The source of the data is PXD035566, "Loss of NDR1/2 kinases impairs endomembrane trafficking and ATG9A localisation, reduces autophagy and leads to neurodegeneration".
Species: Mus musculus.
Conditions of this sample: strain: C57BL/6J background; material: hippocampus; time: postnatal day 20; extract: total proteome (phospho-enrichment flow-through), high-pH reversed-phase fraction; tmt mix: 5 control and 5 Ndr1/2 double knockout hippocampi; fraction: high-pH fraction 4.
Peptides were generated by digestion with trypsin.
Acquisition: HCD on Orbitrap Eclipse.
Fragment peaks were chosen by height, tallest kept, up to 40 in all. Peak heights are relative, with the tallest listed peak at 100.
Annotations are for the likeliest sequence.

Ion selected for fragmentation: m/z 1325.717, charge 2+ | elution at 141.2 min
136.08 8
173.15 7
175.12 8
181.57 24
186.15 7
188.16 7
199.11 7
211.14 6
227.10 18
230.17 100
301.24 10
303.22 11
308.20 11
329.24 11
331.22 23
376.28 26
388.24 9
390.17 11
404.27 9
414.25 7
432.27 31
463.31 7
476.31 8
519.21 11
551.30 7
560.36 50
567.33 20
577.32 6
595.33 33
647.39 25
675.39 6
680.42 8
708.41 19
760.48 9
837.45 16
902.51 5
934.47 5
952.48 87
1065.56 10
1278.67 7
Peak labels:
  376.28 y1
  463.31 y2
  560.36 y3
  647.39 y4
  760.48 y5
  1278.67 y9
  331.22 b1
  432.27 b2
  595.33 b3
  708.41 b4
  837.45 b5
  952.48 b6
  1065.56 b7
  414.25 b2-H2O
  577.32 b3-H2O
  934.47 b6-H2O
  303.22 a1
  404.27 a2
  567.33 a3
  680.42 a4
  199.11 internal PE-CO
  211.14 internal LP
  227.10 internal PE
  308.20 internal LPP
  390.17 internal PEY
  519.21 internal PEYE
  136.08 imm. Y
  230.17 intact tag
Peptide call: [TMT6plex]-TTYLEDLPPLPEYELSPSK[TMT6plex], 99%
Elemental formula: C117[13C]8H194N22[15N]2O38
Theoretical neutral mass: 2649.4195 Da
Intensity explained: 84%
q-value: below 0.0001
From protein: G-rich sequence factor 1 (Grsf1, Q8C5Q4)
Residues: 122-140
Protein's organism: Mus musculus
Residues whose order the peaks leave open: P8-L10, P11-E14